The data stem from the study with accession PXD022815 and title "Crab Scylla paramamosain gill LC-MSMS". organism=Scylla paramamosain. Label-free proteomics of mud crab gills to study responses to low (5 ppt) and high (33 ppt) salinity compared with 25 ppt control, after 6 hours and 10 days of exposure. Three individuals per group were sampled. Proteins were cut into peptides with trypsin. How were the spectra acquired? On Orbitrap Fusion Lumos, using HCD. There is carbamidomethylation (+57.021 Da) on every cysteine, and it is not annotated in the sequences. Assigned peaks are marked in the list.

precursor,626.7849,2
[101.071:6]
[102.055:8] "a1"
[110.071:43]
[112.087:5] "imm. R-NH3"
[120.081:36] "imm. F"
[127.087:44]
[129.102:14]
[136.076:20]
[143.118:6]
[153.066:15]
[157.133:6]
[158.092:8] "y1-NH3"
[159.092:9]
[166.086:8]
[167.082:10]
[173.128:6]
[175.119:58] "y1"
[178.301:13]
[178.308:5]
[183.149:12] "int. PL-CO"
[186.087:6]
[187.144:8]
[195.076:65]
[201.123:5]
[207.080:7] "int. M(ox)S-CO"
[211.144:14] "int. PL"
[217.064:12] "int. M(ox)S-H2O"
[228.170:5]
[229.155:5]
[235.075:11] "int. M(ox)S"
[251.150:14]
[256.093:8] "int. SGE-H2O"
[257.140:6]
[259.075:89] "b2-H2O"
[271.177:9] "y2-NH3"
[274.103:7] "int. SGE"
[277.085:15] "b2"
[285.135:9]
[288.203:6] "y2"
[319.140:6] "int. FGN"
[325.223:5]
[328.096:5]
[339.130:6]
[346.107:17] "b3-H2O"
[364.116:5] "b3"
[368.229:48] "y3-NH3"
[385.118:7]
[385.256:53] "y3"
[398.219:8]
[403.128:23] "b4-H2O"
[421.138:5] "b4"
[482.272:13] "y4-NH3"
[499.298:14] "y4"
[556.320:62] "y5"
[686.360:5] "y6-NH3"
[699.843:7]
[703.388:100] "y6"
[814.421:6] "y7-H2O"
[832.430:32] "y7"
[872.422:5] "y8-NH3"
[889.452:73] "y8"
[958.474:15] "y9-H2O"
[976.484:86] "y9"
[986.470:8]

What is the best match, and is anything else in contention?
(ac)-SM(ox)SGEFGNPLR
Probability correct: 0.99
Not ruled out: none found

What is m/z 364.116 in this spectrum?
The signal at m/z 364.116 is annotated b3: the first 3 residues (SMS), charge 1+.

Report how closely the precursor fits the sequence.
Calculated m/z: 626.7850; error: -0.1 ppm.